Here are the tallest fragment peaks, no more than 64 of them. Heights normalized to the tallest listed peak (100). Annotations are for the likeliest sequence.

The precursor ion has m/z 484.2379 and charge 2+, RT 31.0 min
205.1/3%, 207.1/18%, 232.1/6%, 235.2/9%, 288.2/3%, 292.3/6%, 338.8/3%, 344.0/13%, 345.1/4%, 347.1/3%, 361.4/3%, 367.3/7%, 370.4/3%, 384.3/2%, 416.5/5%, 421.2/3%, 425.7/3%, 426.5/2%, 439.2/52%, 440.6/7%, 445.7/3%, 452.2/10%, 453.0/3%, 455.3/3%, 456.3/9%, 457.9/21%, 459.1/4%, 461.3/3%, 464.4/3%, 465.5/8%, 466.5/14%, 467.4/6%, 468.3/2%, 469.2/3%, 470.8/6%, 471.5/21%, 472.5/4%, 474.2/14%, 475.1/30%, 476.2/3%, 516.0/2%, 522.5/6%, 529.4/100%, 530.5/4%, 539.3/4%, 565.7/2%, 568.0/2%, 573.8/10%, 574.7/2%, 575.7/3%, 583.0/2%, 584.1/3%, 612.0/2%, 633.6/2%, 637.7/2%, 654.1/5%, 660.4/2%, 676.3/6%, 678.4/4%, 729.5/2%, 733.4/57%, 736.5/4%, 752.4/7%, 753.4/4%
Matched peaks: 232.1 = y2, 529.4 = y5, 676.3 = y6, 733.4 = y7, 235.2 = b2, 292.3 = b3, 439.2 = b4, 736.5 = b7, 421.2 = b4-H2O, 207.1 = a2, 475.1 = precursor-H2O²⁺, 530.5 = y5 13C
Ranking:
* SFGM[+15.9949]PSIGR - confident
Modified residues: oxidation on M4
Molecular formula: C41H66N12O13S
Monoisotopic mass: 966.4593 Da
Precursor mass error: +2.0 ppm
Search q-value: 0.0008
Residues whose order the peaks leave open: S1-F2, P5-I7, G8-R9

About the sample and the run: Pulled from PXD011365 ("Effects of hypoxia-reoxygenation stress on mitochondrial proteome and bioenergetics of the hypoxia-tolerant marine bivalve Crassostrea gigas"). The sample analysed here came from Magallana gigas. Sample details: material: gill mitochondria. Cleavage enzyme: trypsin. Peptides were fragmented with CID. Fragment masses are of low resolution, good to about 0.5 m/z.